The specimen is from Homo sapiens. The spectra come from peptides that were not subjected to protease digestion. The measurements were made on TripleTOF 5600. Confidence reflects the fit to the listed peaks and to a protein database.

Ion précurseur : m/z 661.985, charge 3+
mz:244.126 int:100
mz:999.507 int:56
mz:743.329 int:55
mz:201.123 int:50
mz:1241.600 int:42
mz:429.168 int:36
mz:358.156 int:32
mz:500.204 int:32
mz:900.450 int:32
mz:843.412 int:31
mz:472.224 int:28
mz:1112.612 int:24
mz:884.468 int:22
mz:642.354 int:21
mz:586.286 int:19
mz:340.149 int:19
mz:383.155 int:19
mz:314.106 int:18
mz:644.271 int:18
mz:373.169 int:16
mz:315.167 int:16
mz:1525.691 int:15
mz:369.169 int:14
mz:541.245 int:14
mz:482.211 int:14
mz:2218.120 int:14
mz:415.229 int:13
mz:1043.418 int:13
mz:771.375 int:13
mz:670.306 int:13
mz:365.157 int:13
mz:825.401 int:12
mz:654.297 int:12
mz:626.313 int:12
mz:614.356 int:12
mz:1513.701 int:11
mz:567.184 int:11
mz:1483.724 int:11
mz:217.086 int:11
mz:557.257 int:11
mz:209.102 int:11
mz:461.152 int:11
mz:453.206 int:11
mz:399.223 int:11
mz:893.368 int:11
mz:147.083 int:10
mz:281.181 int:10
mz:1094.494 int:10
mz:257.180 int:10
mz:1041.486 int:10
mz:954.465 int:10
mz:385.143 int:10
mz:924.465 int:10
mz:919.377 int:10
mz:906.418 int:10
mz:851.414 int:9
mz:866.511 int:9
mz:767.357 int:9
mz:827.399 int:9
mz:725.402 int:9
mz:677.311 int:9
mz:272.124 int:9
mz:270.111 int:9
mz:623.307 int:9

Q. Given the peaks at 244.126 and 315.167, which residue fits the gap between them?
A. Peak-to-peak difference 71.041; matches alanine (A), residue mass 71.037.

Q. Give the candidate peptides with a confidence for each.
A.
#1 DLEIDKEGVIEPDTDAPQ - 99%

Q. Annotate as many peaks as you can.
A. 244.126 y2 | 999.507 b9 | 743.329 y7 | 201.123 a2 | 1241.600 b11 | 429.168 int PDTD | 358.156 b3 | 500.204 int PDTDA | 900.450 b8 | 843.412 b7 | 1112.612 b10 | 586.286 b5 | 340.149 b3-H2O | 373.169 int DKE | 315.167 y3 | 825.401 b7-H2O | 1513.701 y14 | 217.086 int DT | 399.223 int EGVI

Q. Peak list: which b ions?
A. b3, b5, b7, b8, b9, b10 and b11.

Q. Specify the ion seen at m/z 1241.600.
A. The peak at m/z 1241.600 is b11: the first 11 residues (DLEIDKEGVIE), charge 1+.